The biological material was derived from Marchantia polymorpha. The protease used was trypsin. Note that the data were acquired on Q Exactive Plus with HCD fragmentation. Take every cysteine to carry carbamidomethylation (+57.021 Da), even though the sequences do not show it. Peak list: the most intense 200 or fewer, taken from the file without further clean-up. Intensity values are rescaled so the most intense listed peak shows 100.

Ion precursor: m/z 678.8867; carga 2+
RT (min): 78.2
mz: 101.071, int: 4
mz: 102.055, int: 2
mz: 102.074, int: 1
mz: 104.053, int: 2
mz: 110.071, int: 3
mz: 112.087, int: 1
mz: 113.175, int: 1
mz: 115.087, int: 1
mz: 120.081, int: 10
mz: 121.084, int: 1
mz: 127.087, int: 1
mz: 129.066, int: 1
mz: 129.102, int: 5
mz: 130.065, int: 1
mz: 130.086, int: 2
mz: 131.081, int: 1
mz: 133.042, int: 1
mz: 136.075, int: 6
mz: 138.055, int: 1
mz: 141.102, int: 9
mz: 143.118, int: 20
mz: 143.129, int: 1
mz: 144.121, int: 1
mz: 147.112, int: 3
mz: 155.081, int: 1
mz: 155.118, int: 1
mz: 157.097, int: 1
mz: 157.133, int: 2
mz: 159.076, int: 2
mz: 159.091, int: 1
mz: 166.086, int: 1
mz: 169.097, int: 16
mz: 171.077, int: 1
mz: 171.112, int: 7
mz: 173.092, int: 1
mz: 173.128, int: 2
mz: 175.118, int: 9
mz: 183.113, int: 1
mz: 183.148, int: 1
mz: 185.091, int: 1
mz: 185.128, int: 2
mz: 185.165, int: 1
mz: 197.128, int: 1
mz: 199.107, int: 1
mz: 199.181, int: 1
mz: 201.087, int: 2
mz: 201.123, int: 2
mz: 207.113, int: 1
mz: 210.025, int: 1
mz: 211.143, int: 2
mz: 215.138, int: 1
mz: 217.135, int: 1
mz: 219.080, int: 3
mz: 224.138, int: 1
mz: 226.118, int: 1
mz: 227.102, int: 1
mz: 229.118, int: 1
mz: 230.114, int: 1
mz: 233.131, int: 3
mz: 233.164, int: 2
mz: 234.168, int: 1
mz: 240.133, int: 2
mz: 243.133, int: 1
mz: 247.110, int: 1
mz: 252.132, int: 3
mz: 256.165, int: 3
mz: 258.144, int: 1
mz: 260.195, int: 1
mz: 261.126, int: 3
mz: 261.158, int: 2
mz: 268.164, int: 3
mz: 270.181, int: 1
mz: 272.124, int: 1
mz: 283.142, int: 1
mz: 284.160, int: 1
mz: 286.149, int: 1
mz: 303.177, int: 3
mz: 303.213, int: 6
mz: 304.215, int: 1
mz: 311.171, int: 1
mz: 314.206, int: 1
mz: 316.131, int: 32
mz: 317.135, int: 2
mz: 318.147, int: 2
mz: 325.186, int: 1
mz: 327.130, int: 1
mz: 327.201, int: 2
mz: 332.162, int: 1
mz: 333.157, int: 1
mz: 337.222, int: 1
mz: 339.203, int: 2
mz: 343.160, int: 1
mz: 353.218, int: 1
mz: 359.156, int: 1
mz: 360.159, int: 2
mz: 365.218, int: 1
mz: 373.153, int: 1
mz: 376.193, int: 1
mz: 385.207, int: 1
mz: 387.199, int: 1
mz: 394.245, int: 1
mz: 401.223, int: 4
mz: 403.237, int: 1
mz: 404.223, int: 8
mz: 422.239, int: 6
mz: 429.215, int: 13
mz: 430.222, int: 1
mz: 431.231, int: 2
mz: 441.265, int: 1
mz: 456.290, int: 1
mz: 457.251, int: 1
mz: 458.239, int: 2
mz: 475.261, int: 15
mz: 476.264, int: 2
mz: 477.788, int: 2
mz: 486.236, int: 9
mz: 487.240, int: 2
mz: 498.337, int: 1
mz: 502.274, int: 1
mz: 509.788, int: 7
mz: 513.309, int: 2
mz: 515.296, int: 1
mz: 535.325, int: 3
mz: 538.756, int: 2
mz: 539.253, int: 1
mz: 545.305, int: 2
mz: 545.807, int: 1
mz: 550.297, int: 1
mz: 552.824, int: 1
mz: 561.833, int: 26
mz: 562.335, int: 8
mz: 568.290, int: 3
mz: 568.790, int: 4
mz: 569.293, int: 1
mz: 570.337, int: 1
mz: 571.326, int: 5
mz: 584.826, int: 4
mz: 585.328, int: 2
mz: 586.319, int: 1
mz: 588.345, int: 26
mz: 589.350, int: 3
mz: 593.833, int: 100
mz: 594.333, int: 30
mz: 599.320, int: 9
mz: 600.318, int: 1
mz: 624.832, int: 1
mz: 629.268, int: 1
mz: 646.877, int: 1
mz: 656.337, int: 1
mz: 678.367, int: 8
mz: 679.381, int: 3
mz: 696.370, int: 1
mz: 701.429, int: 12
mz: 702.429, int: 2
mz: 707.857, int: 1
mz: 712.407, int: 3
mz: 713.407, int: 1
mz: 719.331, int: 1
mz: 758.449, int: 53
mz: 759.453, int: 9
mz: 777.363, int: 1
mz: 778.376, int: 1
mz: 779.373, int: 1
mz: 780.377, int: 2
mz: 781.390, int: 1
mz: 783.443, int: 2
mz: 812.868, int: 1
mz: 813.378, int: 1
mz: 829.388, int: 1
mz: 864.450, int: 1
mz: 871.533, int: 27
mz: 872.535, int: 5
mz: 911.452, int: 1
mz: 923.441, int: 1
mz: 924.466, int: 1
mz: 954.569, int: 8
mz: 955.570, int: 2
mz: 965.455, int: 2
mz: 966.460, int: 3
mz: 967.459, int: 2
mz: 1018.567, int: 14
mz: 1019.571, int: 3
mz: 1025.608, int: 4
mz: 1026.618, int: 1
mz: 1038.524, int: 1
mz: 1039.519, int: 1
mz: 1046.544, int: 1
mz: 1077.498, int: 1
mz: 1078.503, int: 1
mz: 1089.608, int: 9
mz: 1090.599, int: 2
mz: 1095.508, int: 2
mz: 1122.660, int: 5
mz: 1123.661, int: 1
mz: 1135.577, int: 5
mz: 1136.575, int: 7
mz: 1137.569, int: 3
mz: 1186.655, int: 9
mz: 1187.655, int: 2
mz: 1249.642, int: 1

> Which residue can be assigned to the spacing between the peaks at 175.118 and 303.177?
The spacing of 128.059 matches glutamine (Q), whose residue mass is 128.059.

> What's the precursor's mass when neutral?
1355.759 Da, i.e. (m/z − 1.00728) × 2.

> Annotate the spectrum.
175.118 (y1) | 303.177 (y2) | 404.223 (y3) | 475.261 (y4) | 588.345 (y5) | 701.429 (y6) | 758.449 (y7) | 871.533 (y8) | 1018.567 (y9) | 509.788 (y9++) | 1089.608 (y10) | 545.305 (y10++) | 1186.655 (y11) | 593.833 (y11++) | 171.112 (b2) | 268.164 (b3) | 339.203 (b4) | 486.236 (b5) | 599.320 (b6) | 656.337 (b7) | 286.149 (y2-NH3) | 387.199 (y3-NH3) | 457.251 (y4-H2O) | 458.239 (y4-NH3) | 570.337 (y5-H2O) | 954.569 (y9-CH4SO) | 477.788 (y9-CH4SO++) | 1025.608 (y10-CH4SO) | 513.309 (y10-CH4SO++) | 1122.660 (y11-CH4SO) | 561.833 (y11-CH4SO++) | 584.826 (y11-H2O++) | 422.239 (b5-CH4SO) | 535.325 (b6-CH4SO) | 143.118 (a2) | 571.326 (a6) | 141.102 (internal PA-CO) | 155.081 (internal AT-H2O) | 157.133 (internal IA-CO) | 169.097 (internal PA) | 173.092 (internal AT) | 183.148 (internal IP-CO) | 185.128 (internal IA) | 211.143 (internal IP) | 219.080 (internal AM(ox)) | 230.114 (internal TQ) | 233.131 (internal M(ox)L-CO) | 261.126 (internal M(ox)L) | 316.131 (internal PAM(ox)) | 318.147 (internal M(ox)LG) | 332.162 (internal AM(ox)L) | 429.215 (internal IPAM(ox)) | 431.231 (internal M(ox)LGI) | 101.071 (immonium Q) | 104.053 (immonium M) | 112.087 (immonium R-NH3) | 102.074 (immonium Q iso1) | 144.121 (a2 iso1) | 317.135 (internal PAM(ox) iso1) | 430.222 (internal IPAM(ox) iso1) | 476.264 (y4 iso1) | 487.240 (b5 iso1) | 545.807 (y10++ iso1) | 562.335 (y11-CH4SO++ iso1) | 585.328 (y11-H2O++ iso1) | 589.350 (y5 iso1) | 594.333 (y11++ iso1) | 600.318 (b6 iso1) | 702.429 (y6 iso1) | 759.453 (y7 iso1) | 872.535 (y8 iso1) | 955.570 (y9-CH4SO iso1) | 1019.571 (y9 iso1) | 1026.618 (y10-CH4SO iso1) | 1123.661 (y11-CH4SO iso1) | 1187.655 (y11 iso1)

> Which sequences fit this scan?
GIPAM(ox)LGIIATQR (99%)

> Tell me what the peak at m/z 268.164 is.
At m/z 268.164: b3, corresponding to the first 3 residues (GIP), charge 1+.

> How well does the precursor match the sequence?
The error is -0.5 ppm, given a calculated m/z of 678.8870.